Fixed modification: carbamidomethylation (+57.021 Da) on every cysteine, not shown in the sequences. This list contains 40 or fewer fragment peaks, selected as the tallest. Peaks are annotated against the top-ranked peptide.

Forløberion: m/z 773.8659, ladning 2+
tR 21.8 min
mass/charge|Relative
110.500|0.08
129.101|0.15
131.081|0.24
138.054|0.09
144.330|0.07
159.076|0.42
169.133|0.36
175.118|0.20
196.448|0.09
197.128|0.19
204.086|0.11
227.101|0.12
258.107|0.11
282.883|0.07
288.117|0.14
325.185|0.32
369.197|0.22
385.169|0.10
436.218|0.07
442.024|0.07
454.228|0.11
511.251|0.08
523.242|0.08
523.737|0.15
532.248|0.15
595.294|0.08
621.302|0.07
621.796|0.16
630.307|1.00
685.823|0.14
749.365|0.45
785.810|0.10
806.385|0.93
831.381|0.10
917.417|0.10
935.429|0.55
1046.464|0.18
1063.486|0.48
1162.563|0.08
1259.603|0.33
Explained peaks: 131.081 [a2] | 159.076 [b2] | 169.133 [int(PV-CO)] | 175.118 [y1] | 197.128 [int(PV)] | 227.101 [int(EP)] | 258.107 [int(QE)] | 288.117 [b3] | 325.185 [int(PVQ)] | 369.197 [y3] | 385.169 [b4] | 454.228 [int(EPVQ)] | 511.251 [int(PVQEG)] | 523.242 [y10-H2O++] | 523.737 [y10-NH3++] | 532.248 [y10++] | 595.294 [y5] | 621.302 [y12-H2O++] | 621.796 [y12-NH3++] | 630.307 [y12++] | 685.823 [y13-H2O++] | 749.365 [y7] | 806.385 [y8] | 917.417 [y9-H2O] | 935.429 [y9] | 1046.464 [y10-NH3] | 1063.486 [y10] | 1162.563 [y11] | 1259.603 [y12]
ID: SAEPVQEGPGPEGHR, near certain
PTMs: none; Calculated monoisotopic mass: 1545.7172 Da; Backbone bonds with an ion: 10 of 14; Source protein: Coronin (CORO7, A0A671Y994); Residues: 673-687; Observed mass: 1545.717 Da

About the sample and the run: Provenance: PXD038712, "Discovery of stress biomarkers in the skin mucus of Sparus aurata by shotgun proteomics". Taxonomy: Sparus aurata. Sample details: material: skin mucus; treatment: hypoxia. Digestion of the proteins employed trypsin. The mass spectrometer was Q Exactive.